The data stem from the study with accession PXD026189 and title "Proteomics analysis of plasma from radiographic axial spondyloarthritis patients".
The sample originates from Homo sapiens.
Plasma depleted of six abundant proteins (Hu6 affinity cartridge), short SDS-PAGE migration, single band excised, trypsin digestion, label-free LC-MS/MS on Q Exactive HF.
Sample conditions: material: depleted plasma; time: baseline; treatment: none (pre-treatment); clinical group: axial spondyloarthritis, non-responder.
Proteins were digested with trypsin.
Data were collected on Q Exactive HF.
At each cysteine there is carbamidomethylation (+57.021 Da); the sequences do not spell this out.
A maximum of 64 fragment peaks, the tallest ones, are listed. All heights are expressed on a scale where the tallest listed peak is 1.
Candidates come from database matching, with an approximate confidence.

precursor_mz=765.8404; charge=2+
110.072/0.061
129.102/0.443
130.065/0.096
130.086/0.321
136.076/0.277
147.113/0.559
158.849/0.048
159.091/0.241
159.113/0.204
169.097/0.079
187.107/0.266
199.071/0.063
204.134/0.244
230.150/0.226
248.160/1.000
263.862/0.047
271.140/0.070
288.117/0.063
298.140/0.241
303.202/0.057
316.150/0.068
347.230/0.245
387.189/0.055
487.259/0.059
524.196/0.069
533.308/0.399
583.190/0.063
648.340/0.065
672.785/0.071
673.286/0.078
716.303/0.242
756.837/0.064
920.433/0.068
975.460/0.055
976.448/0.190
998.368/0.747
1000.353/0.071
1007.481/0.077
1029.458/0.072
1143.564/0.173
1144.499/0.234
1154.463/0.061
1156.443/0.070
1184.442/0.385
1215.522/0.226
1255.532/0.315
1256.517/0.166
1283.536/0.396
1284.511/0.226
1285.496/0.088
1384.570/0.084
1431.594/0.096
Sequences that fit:
  VSEADSSNADWVTK and a sodium ion in place of a proton (+21.982 Da), position not fixed by the fragments (90%)
Protein match: Complement factor B (CFB, P00751)
Organism: Homo sapiens
Assigned peaks: 248.160 = y_2, 998.368 = b_10, 147.113 = y_1, 129.102 = y_1-H2O, 533.308 = y_4, 1283.536 = b_12, 1184.442 = b_11, 130.086 = y_1-NH3, 187.107 = b_2, 347.230 = y_3, 716.303 = y_13(2+), 159.091 = imm(W), 298.140 = b_3-H2O, 1144.499 = y_10, 230.150 = y_2-H2O, 1215.522 = y_11, 159.113 = a_2, 1431.594 = y_13, 1384.570 = b_13, 169.097 = b_2-H2O, 673.286 = y_12(2+) 13C, 1007.481 = y_9, 672.785 = y_12(2+), 1156.443 = a_11, 524.196 = b_5, 920.433 = y_8, 316.150 = b_3, 648.340 = y_5, 756.837 = p-H2O(2+), 288.117 = SEA internal, 387.189 = b_4